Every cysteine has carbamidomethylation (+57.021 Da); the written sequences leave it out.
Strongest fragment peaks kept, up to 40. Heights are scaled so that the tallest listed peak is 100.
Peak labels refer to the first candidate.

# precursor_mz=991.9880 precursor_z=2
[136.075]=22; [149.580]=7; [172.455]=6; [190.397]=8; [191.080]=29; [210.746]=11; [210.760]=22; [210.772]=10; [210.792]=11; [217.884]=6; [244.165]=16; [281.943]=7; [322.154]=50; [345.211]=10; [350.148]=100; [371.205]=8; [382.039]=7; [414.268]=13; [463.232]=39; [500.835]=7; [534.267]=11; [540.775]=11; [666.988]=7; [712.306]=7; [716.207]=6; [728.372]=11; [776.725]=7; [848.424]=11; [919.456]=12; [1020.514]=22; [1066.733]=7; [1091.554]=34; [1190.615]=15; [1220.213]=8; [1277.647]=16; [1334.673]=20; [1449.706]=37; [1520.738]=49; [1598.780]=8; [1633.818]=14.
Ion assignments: [(136.075, "imm Y"), (244.165, "y2"), (322.154, "a2"), (345.211, "y3"), (350.148, "b2"), (371.205, "internal WLA"), (463.232, "b3"), (534.267, "b4"), (848.424, "y8"), (1020.514, "y10"), (1091.554, "y11"), (1190.615, "y12"), (1277.647, "y13"), (1334.673, "y14"), (1449.706, "y15"), (1520.738, "y16"), (1633.818, "y17")]
Potential peptides:
* YWLAN(+0.98)GSVATASSSEITPK - confident
Molecular formula: C88H135N21O31 | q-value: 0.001 | Source protein: Fascin (LOC116297236, A0A6P8I187) | Protein positions: 299-317 | Observed mass: 1981.961 Da | Stretches of unproven order: Y1-W2, T10-A11, S12-I16, P18-K19

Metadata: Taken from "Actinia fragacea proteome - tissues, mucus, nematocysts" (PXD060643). The sample is from Actinia fragacea. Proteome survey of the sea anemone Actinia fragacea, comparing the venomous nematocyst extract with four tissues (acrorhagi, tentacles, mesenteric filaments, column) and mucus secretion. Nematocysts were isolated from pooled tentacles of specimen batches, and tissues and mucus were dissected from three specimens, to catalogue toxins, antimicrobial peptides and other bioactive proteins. The enzyme used for digestion was trypsin. Recorded on Q Exactive HF.